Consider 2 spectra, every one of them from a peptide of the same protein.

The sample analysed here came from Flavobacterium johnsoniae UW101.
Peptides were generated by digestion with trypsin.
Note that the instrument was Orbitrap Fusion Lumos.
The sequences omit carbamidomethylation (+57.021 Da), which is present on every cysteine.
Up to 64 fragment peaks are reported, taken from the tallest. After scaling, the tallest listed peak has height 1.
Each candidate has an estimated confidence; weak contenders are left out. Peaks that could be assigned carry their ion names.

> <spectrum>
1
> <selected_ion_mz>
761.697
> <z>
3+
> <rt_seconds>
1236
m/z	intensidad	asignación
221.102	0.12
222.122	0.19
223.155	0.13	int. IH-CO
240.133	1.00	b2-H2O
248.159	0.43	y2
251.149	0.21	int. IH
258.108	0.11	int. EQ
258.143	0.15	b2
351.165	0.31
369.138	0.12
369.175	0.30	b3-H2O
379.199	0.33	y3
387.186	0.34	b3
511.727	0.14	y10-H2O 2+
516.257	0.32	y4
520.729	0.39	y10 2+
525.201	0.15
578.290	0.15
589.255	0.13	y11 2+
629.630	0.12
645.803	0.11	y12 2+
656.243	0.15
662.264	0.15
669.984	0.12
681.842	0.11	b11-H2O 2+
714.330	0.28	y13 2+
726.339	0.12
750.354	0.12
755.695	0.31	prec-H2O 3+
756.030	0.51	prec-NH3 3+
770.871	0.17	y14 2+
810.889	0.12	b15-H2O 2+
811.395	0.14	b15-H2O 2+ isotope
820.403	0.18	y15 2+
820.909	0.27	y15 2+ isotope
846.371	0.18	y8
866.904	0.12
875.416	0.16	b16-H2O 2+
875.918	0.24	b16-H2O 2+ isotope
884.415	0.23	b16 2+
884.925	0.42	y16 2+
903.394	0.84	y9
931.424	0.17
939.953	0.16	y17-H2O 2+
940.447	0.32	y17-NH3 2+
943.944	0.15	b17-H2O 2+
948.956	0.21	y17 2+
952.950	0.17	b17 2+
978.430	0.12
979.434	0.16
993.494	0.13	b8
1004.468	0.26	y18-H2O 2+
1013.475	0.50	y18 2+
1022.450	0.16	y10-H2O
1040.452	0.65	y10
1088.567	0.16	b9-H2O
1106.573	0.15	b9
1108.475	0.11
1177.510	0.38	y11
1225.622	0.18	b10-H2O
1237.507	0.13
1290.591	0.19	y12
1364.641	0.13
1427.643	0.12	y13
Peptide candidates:
1) EKEQEVIHLHHGSGGEHMTK - secure, 99%

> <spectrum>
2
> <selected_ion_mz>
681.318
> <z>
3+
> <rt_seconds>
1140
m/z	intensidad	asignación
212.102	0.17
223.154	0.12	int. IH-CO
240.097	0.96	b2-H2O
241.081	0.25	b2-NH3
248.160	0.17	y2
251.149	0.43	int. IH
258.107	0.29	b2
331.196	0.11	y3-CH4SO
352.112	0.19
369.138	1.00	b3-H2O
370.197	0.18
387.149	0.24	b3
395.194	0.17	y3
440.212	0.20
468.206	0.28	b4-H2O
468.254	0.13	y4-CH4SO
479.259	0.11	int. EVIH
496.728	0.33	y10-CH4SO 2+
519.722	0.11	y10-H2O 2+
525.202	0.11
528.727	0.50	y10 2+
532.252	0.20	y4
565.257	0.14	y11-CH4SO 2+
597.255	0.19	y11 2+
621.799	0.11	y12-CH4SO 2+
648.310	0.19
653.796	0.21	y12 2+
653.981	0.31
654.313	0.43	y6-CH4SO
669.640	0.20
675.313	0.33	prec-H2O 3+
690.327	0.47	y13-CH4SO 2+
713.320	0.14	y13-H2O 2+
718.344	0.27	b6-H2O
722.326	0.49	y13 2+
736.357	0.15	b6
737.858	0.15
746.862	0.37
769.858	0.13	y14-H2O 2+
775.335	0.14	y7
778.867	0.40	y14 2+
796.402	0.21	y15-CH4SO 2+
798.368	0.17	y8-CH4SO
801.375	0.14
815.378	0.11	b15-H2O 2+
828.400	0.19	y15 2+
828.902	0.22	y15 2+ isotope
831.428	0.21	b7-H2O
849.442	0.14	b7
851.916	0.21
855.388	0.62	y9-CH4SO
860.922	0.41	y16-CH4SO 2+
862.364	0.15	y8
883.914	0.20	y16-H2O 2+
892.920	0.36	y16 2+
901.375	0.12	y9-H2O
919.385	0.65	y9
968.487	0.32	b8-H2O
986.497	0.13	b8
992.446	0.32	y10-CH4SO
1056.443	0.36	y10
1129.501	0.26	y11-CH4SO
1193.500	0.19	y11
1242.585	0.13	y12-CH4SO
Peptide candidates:
1) EQEVIHLHHGSGGEHM[Oxidation]TK - secure, 99%

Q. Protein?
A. Hydrogenase expression/formation protein HypE (Fjoh_3902, A5FD00).

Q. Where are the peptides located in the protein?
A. EKEQEVIHLHHGSGGEHMTK (2-21), EQEVIHLHHGSGGEHMTK (4-21).

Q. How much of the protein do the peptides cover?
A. 20 of 336 residues (6%).